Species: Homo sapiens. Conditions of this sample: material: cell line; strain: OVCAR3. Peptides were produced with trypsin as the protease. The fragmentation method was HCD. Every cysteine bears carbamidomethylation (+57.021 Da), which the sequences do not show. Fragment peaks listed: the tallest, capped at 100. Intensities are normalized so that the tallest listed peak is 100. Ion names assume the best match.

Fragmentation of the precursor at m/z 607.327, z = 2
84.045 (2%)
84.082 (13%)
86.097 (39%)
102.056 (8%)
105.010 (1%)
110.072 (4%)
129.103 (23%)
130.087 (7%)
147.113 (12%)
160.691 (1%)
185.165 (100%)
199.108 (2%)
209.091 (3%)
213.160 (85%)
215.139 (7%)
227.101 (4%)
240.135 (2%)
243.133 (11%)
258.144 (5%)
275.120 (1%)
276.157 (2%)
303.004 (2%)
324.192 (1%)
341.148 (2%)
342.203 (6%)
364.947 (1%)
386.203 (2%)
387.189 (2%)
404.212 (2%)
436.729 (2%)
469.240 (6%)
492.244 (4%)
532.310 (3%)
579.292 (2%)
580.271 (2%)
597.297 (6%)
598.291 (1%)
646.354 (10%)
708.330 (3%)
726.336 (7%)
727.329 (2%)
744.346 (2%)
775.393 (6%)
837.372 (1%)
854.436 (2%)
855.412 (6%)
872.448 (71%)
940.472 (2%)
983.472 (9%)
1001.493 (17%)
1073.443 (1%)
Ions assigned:
ion	m/z
y1	147.113
y2	276.157
y3	404.212
y4	532.310
y5	646.354
y6	775.393
y7	872.448
y7(2+)	436.729
y8	1001.493
b2	213.160
b3	342.203
y1-H2O	129.103
y1-NH3	130.087
y2-H2O	258.144
y3-H2O	386.203
y3-NH3	387.189
y7-H2O	854.436
y7-NH3	855.412
y8-H2O	983.472
y8-H2O(2+)	492.244
b3-H2O	324.192
a2	185.165
int(EP-CO)	199.108
int(EP-H2O)	209.091
int(LE-CO)	215.139
int(EP)	227.101
int(LE)	243.133
int(PEN)	341.148
int(PENK)	469.240
int(PENKQ)	597.297
immonium E-H2O	84.045
immonium K-NH3	84.082
immonium L/I	86.097
immonium E	102.056
Best match: VLEPENKQEK
Assignment confidence: confident, 99%
Mods: none
Theoretical neutral mass: 1212.6350 Da
Intensity explained: 93%
Protein: Remodeling and spacing factor 1 (RSF1, Q96T23)
Protein positions: 752-761
Species: Homo sapiens
Order taken from the database: V1-L2